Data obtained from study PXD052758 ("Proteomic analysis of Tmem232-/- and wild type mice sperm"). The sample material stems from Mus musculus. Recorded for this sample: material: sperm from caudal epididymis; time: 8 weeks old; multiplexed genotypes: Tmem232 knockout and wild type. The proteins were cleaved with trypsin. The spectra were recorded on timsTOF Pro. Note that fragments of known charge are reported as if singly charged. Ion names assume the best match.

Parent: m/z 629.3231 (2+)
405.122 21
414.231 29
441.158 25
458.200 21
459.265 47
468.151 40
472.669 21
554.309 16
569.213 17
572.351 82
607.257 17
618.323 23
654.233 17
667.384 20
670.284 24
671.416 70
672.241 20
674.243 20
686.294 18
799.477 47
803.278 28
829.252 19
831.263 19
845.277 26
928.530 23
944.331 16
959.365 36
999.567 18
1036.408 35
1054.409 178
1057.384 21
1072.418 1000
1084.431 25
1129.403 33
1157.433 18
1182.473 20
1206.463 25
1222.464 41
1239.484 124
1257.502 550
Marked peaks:
y4 459.265
y5 +I 572.351
y6 +V 671.416
y7 +Q 799.477
y8 +E 928.530
y9 +A 999.567
b6 686.294
b4-H2O 441.158
b5-H2O 569.213
Best candidate: EEAEQVIGQVR
Conf.: good
Mods: none | Elemental formula: C52H88N16O20 | Calculated mass: 1256.6361 Da | Precursor error: -3.5 ppm | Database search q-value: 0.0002 | Taxon: Mus musculus | Residues whose order the peaks leave open: G8-R11